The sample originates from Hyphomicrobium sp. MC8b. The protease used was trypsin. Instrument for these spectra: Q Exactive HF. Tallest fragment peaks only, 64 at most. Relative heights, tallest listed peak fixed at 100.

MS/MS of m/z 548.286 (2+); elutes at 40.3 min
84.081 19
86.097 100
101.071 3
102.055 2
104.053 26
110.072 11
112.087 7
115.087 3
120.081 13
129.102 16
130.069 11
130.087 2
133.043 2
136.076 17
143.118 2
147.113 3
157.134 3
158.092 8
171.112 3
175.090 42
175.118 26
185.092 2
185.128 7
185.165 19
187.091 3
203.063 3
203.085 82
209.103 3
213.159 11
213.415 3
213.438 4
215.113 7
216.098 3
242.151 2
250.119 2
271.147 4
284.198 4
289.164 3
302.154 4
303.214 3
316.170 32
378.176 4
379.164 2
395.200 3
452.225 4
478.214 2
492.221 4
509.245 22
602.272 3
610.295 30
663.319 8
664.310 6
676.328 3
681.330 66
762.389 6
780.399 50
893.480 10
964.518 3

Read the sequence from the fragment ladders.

The precursor is at m/z 548.286, its charge is 2+, and its neutral mass is 1094.557 Da.

Take water plus a proton (19.018) as the start and read the y series from the C-terminus:
y1 175.118: +156.100 = R
y3 395.200: +220.082 = a mass that would fit G + Y
y4 452.225: +57.025 = G
y5 509.245: +57.020 = G
y6 610.295: +101.050 = T
y7 681.330: +71.035 = A
y8 780.399: +99.069 = V
y9 893.480: +113.081 = L/I
y10 964.518: +71.038 = A
Mass difference, last y ion to MH+: 131.05 = M

The b ladder begins at 1.007 (a proton) and is read from the N-terminus:
b2 203.085: +202.078 = a mass that would fit A + M, or D + S, or T + T
b3 316.170: +113.085 = L/I

Result: MALVATGG<220.082>R, incomplete where a mass is shown. L stands for leucine or isoleucine, which have the same mass.

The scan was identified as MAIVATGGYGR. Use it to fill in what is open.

The gap of 220.082 is YG, calculated 220.085.
Its calculated mass is 1094.554 Da, and the precursor gives 1094.557.

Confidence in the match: 99%
Assigned peaks: 86.097 immonium L/I, 104.053 immonium M, 112.087 immonium R-17, 136.076 immonium Y, 143.118 int(VA-28), 157.134 int(AI-28), 158.092 y1-17, 171.112 int(VA), 175.090 a2, 175.118 y1, 185.128 int(AI), 185.165 int(IV-28), 203.085 b2, 213.159 int(IV), 215.113 y2-17, 216.098 int(TGG), 284.198 int(AIV), 316.170 b3, 378.176 y3-17, 395.200 y3, 452.225 y4, 492.221 y5-17, 509.245 y5, 610.295 y6, 663.319 y7-18, 664.310 y7-17, 681.330 y7, 762.389 y8-18, 780.399 y8, 893.480 y9, 964.518 y10